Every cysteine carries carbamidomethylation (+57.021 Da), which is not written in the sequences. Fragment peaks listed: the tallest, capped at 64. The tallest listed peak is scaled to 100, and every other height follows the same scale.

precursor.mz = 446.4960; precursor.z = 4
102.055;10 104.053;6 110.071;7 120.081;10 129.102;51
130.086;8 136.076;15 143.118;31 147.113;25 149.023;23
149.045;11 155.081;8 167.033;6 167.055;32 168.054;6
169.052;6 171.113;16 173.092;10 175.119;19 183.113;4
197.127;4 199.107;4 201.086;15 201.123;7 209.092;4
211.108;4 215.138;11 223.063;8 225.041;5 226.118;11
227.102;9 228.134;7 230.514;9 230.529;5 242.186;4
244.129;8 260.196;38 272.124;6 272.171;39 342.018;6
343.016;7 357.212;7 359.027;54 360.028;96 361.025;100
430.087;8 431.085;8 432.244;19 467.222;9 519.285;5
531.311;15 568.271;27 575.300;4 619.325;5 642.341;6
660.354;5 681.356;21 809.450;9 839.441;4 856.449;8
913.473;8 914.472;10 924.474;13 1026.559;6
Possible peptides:
1. IKREVDDLGPEVGDIK 0.90
Mass error: +1.4 ppm
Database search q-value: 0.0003
From protein: ATP-dependent RNA helicase DHX15 (DHX15, O43143)
Location: 369-384
Measured neutral mass: 1781.955 Da
Ion assignments: immonium E 102.055, y1-H2O 129.102, y1-NH3 130.086, y1 147.113, b2 242.186, y2 260.196, y3-H2O 357.212, y4 432.244, y5 531.311, y6-H2O 642.341, y6 660.354, b7 856.449, b9 1026.559
Likely interfering peptide: VAELDKITYER/3 at m/z 446.24, with b2 171.113, y1 175.119, y3 467.222, y4 568.271, y5 681.356, y6 809.450, y7 924.474

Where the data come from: Taxon: Homo sapiens. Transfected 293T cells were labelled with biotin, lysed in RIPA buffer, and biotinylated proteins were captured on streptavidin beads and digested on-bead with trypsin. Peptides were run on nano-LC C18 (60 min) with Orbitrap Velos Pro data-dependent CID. The sample: strain: HEK293T; material: cells, streptavidin pull-down of biotinylated proteins; treatment: biotin; dose: 500 µM biotin; time: 3 h biotin labelling; medium: DMEM with 10% fetal bovine serum. Enzyme: trypsin. Run on LTQ Orbitrap Velos, fragmented with HCD.